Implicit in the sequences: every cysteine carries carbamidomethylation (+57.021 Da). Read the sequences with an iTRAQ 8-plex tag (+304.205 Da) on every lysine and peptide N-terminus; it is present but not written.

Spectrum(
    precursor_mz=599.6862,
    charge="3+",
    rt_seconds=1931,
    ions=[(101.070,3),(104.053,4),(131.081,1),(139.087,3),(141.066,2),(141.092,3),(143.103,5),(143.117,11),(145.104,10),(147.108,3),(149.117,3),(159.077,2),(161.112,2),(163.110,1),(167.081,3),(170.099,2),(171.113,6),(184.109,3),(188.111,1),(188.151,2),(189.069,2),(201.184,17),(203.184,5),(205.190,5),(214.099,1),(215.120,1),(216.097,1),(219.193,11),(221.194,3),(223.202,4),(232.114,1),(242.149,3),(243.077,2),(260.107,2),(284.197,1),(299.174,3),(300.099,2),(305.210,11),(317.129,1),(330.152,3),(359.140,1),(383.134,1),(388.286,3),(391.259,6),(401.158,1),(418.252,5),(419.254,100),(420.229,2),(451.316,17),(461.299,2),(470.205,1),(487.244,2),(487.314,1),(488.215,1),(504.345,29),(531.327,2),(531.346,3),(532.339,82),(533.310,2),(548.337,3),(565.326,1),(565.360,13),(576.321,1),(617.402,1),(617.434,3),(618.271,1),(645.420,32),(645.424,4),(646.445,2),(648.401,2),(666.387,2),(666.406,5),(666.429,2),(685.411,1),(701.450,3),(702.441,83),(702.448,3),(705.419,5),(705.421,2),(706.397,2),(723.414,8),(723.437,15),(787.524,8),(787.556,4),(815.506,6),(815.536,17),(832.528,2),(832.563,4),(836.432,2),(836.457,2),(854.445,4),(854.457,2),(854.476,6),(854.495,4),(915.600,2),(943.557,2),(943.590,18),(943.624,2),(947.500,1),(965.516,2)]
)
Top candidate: NIIGLQMGTNK
Probability: 99%
Modified residues: only the fixed ones
Chemical formula: C64[13C]14H137N21[15N]2O22S
Calculated mass: 1796.0440 Da
Precursor error: -4.0 ppm
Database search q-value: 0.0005
Taxon: Felis catus
Stretches of unproven order: none
Explained peaks: 419.254 = b1 | 532.339 = b2 | 504.345 = a2 | 943.590 = b6 | 815.536 = b5 | 451.316 = y1 | 723.437 = y4 | 565.360 = y2 | 143.117 = internal IG-CO | 305.210 = intact tag | 171.113 = internal IG | 854.476 = y5 | 391.259 = a1 | 666.406 = y3 | 705.419 = y4-H2O | 104.053 = imm(M) | 645.424 = b3 | 617.434 = a3 | 548.337 = y2-NH3 | 242.149 = internal LQ | 702.448 = b4 | 101.070 = imm(Q) | 299.174 = internal GLQ | 836.457 = y5-H2O | 141.066 = internal GT-H2O | 189.069 = internal MG | 648.401 = y3-H2O | 706.397 = y4-NH3 | 260.107 = internal QM | 965.516 = y6-NH3 | 159.077 = internal GT | 131.081 = internal GT-CO | 216.097 = internal TN | 685.411 = b4-NH3 | 284.197 = internal IIG | 317.129 = internal QMG

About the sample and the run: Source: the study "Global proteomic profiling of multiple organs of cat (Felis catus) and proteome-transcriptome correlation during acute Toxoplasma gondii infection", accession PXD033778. Organism(s): Felis catus. Conditions of this sample: time: 7 days post-infection. Protein digestion was performed with trypsin. The mass spectrometer was TripleTOF 5600.